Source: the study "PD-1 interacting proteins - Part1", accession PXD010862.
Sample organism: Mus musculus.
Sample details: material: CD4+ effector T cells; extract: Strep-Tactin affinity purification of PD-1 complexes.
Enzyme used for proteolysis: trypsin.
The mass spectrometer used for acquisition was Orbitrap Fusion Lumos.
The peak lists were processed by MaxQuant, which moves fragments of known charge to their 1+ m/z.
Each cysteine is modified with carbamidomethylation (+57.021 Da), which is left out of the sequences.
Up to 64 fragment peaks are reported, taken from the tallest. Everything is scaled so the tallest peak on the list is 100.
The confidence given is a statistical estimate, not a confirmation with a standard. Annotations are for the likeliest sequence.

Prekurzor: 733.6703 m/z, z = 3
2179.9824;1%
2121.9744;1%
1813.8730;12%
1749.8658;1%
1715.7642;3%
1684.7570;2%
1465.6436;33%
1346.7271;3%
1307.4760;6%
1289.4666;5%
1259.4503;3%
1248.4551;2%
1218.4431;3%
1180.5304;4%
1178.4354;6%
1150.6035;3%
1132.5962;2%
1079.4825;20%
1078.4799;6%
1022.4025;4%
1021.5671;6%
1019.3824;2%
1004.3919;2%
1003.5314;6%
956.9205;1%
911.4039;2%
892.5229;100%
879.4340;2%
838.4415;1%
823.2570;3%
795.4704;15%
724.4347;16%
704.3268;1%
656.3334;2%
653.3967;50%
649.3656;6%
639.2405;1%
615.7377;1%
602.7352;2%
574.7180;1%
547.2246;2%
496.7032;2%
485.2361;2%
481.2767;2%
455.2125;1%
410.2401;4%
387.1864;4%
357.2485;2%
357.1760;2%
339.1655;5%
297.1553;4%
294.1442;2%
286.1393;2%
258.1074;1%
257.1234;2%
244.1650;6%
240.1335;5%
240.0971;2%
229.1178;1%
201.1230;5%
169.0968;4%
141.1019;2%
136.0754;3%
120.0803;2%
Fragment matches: none
Rank 1: not identified
Observed mass: 2197.989 Da